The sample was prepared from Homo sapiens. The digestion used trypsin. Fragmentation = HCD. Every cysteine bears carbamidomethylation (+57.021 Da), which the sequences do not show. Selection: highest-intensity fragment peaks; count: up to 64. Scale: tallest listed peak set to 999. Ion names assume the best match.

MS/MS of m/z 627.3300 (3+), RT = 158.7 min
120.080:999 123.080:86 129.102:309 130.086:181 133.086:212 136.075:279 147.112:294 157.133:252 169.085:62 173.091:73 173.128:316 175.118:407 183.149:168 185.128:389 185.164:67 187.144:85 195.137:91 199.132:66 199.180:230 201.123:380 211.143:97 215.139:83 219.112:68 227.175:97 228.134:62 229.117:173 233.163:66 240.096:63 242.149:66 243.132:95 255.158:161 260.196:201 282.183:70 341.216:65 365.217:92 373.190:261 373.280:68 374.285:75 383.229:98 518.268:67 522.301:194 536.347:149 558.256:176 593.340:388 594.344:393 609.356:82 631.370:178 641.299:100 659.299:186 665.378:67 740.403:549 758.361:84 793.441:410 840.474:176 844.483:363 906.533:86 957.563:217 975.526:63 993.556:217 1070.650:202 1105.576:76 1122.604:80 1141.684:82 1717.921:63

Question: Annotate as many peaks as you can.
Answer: 147.112: y1, 260.196: y2, 373.280: y3, 187.144: y3^2+, 536.347: y4, 793.441: y6, 906.533: y7, 993.556: y8, 1122.604: y9, 558.256: b5, 659.299: b6, 129.102: y1-H2O, 130.086: y1-NH3, 1105.576: y9-NH3, 641.299: b6-H2O, 383.229: int PLAT, 136.075: imm. Y

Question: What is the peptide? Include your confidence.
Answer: M[Oxidation]EPLATVESLEQYLLK
How sure: probable, 90%
Also possible: none

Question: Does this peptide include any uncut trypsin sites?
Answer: Zero missed sites.

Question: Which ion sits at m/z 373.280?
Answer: The m/z 373.280 peak is y3, meaning the last 3 residues (LLK), charge 1+.

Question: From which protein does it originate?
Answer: E3 ubiquitin-protein ligase HECTD1 (HECTD1, Q9ULT8), residues 1022 to 1037.

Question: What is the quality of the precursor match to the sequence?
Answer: The calculated m/z is 627.3289, so the error is +1.8 ppm.